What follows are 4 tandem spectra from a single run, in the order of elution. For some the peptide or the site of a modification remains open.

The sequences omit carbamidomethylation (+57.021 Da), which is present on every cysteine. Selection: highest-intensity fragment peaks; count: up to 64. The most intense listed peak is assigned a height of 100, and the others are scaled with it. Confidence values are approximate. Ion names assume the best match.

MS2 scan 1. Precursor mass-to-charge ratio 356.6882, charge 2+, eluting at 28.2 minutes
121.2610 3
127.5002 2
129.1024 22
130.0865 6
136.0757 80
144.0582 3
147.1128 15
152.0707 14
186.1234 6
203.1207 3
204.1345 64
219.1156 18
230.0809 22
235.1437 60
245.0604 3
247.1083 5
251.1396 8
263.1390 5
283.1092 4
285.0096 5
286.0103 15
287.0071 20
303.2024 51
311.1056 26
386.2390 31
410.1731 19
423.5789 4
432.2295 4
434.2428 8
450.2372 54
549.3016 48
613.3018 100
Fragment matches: 129.1024 = y1-H2O, 130.0865 = y1-NH3, 136.0757 = Y immonium, 147.1128 = y1, 186.1234 = y2-H2O, 204.1345 = y2, 235.1437 = a2, 263.1390 = b2, 283.1092 = int YM(+15.99)-CO, 303.2024 = y3, 311.1056 = int YM(+15.99), 386.2390 = y4-CH4SO, 410.1731 = b3, 432.2295 = y4-H2O, 450.2372 = y4, 549.3016 = y5-CH4SO, 613.3018 = y5
Proposed peptides:
1) VYM(+15.99)VGK	99%
Molecular formula: C32H53N7O9S
Observed mass: 711.362 Da
Order not shown by the fragments: none

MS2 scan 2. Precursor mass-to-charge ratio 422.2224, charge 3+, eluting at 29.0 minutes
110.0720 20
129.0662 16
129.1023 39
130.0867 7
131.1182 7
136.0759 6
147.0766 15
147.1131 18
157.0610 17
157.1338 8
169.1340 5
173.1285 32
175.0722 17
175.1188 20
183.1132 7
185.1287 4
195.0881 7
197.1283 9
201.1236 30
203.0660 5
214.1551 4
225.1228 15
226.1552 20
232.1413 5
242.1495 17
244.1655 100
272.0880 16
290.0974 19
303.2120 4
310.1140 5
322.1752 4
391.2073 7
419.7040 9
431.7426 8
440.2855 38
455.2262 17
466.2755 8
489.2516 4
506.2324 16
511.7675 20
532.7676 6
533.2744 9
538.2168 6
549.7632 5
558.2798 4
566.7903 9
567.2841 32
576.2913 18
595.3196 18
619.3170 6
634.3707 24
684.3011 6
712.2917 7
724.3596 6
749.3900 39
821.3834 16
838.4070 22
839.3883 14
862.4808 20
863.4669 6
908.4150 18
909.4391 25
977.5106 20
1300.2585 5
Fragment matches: 136.0759 = Y immonium, 175.1188 = y1, 225.1228 = b2-H2O, 303.2120 = y2, 419.7040 = y6(2+), 455.2262 = y7(2+), 466.2755 = y3, 511.7675 = y8(2+), 567.2841 = y9-H2O(2+), 576.2913 = y9(2+), 595.3196 = y4, 724.3596 = y5, 821.3834 = y6-NH3, 838.4070 = y6, 909.4391 = y7
Proposed peptides:
1) IQ(+0.98)LANEEYKR	75%
2) IQLANEEYKR as its M+1 isotope	25%
Either deamidation, or the instrument picked a heavier isotope.
Observed mass: 1263.645 Da
Probably mixed in: ISSDLDGHPVPK, 3+, precursor 422.22. Ions: 147.1131 = y1, 201.1236 = b2, 244.1655 = y2, 440.2855 = y4, 634.3707 = y6, 749.3900 = y7, 862.4808 = y8, 977.5106 = y9

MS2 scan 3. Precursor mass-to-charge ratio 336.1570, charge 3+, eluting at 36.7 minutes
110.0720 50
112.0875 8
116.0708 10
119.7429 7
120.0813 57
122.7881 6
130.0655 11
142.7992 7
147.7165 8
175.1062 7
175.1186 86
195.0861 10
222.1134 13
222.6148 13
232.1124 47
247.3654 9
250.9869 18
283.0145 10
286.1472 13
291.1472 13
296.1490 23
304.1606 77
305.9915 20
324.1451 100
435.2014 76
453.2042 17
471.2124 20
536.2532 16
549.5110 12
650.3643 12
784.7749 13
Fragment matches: 110.0720 = H immonium, 112.0875 = R-NH3 immonium, 120.0813 = F immonium, 175.1186 = y1, 286.1472 = y2-H2O, 296.1490 = a2, 304.1606 = y2, 324.1451 = b2, 435.2014 = y3, 453.2042 = b3-H2O, 471.2124 = b3, 536.2532 = y4
Proposed peptides:
1) HWFTMER	99%
Molecular formula: C46H63N13O11S
Observed mass: 1005.449 Da
Order not shown by the fragments: H1-W2

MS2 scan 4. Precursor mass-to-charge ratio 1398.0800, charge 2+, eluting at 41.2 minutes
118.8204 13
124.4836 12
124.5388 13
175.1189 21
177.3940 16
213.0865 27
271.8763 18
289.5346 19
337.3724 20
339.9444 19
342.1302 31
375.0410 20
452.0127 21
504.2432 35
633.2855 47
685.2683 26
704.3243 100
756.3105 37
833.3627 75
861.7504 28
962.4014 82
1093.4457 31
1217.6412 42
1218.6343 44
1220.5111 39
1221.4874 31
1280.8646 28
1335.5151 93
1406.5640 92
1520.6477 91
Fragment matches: 175.1189 = y1, 213.0865 = int DP, 342.1302 = int PDE, 504.2432 = y4, 633.2855 = y5, 685.2683 = b6, 704.3243 = y6, 756.3105 = b7, 833.3627 = y7, 962.4014 = y8, 1220.5111 = y10, 1335.5151 = y11, 1406.5640 = y12
Proposed peptides:
1) LDDPDEANQNYLADEEEEAEEEAR as its M+1 isotope	90%
Molecular formula: C113H168N30O53
Observed mass: 2794.145 Da (M+1 peak)
Order not shown by the fragments: L1-E6, N8-L12, E21-A23

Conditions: This one is from Homo sapiens. Digestion was done with trypsin. Fragmented by HCD.